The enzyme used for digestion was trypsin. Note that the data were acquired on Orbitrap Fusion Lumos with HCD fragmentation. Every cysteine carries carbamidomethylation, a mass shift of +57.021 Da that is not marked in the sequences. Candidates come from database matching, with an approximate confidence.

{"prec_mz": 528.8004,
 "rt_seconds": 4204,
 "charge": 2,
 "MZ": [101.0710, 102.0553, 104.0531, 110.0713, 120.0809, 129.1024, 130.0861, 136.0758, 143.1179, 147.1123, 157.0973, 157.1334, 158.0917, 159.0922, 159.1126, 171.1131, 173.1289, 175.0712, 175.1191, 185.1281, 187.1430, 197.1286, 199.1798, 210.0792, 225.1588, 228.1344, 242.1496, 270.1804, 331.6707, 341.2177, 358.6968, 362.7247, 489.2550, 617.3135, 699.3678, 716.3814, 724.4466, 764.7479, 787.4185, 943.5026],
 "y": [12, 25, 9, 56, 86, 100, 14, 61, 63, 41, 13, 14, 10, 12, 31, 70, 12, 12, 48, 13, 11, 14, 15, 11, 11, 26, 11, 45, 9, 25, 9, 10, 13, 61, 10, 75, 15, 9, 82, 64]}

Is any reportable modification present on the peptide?
None.

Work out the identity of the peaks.
101.0710: imm. Q | 129.1024: int GV-28 | 143.1179: a2 | 157.0973: int GV | 158.0917: y1-17 | 159.0922: imm. W | 171.1131: b2 | 175.1191: y1 | 228.1344: int VQ | 270.1804: b3 | 341.2177: b4 | 358.6968: y5^2 | 489.2550: y3 | 617.3135: y4 | 716.3814: y5 | 787.4185: y6 | 943.5026: y8

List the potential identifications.
IGVAVQQWR
Confidence: 0.99
Competing matches: none in contention

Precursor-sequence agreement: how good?
Against the calculated m/z of 528.8011, the error is -1.3 ppm.

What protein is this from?
E3 ubiquitin-protein ligase listerin (Ltn1, Q6A009), residues 1670 to 1678.

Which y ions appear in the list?
y1, y3, y4, y5, y6 and y8.